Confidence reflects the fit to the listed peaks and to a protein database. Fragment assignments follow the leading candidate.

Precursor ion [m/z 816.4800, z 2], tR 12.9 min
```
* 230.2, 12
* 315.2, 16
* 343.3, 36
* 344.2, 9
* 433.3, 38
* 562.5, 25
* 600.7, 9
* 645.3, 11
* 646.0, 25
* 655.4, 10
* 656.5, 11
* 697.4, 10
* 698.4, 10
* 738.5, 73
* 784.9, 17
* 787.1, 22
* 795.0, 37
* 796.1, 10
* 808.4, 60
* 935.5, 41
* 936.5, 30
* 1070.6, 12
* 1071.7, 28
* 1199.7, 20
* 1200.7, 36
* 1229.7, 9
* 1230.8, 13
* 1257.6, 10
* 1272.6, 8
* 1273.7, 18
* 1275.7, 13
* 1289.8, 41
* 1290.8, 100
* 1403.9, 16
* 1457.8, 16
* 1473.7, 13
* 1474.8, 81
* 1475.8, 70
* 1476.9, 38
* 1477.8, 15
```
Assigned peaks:
808.4 → parent-NH3^2
1289.8 → y(9)
935.5 → y(6)
433.3 → y(2)
343.3 → b(1)
936.5 → y(6) M+1
562.5 → y(3)
1199.7 → b(8)
315.2 → a(1)
1070.6 → b(7)
645.3 → y(9)^2
697.4 → b(4)
1272.6 → y(9)-NH3
Rank 1: (+229.16)-IPTRPFEEGK(+229.16)
Confidence: very likely, 90%
Also possible: none in contention
Calculated monoisotopic mass: 1630.9448 Da
Mass error: +0.4 ppm
Matched intensity: 33%
Bonds covered: 4 of 9
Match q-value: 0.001
Protein: Golgi reassembly-stacking protein 2 (GORASP2, Q9H8Y8)
Precursor neutral mass: 1630.945 Da
Order not shown by the fragments: P2-R4, P5-E7, G9-K10

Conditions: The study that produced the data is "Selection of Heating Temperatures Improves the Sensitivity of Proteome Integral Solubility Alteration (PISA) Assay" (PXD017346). organism=Homo sapiens. Conditions of this sample: material: cell line lysate. Proteolysis: trypsin. The spectra come from Orbitrap Fusion, and fragmentation was by CID. Fragment masses are of low resolution, good to about 0.5 m/z.